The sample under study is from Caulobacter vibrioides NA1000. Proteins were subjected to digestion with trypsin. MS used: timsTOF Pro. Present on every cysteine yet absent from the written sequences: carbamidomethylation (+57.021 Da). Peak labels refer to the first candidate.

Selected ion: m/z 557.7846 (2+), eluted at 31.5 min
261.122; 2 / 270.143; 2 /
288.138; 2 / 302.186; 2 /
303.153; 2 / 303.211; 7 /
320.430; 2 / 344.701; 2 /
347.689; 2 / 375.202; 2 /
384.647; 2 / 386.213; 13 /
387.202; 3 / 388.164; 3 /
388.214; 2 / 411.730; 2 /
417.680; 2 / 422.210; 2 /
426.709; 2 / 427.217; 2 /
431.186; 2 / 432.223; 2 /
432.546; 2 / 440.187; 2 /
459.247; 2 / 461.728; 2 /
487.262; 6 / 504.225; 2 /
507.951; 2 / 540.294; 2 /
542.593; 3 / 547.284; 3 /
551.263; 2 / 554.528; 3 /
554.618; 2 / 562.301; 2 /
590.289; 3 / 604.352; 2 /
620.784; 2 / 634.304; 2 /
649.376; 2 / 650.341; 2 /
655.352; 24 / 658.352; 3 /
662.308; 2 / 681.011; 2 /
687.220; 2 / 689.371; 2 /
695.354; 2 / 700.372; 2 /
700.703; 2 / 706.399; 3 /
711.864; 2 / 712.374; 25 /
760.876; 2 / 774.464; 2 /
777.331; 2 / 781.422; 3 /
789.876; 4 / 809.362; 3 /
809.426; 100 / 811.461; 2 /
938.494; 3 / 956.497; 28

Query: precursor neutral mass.
Mass (neutral) 1113.555 Da, computed as (m/z − 1.00728) × 2.

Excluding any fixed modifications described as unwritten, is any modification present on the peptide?
No, there is none to report.

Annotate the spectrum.
ion	m/z
y3 +PNR	386.21
y4 +T	487.26
y6 +PA	655.35
y7 +G	712.37
y8 +P	809.43
y9 +F	956.50
y5-H2O	540.29
y7-H2O²⁺	347.69
b3-H2O	288.14
internal PAT	270.14

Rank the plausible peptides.
#1 SAFPGPATPNR [99%]

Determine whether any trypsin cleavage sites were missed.
There are none.

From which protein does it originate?
Homogentisate 1,2-dioxygenase (hmgA, B8H072), residues 80 to 90.

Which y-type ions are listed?
y3, y4, y6, y7, y8 and y9.

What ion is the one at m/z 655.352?
m/z 655.352 is assigned as y6, that is, the last 6 residues (PATPNR), charge 1+.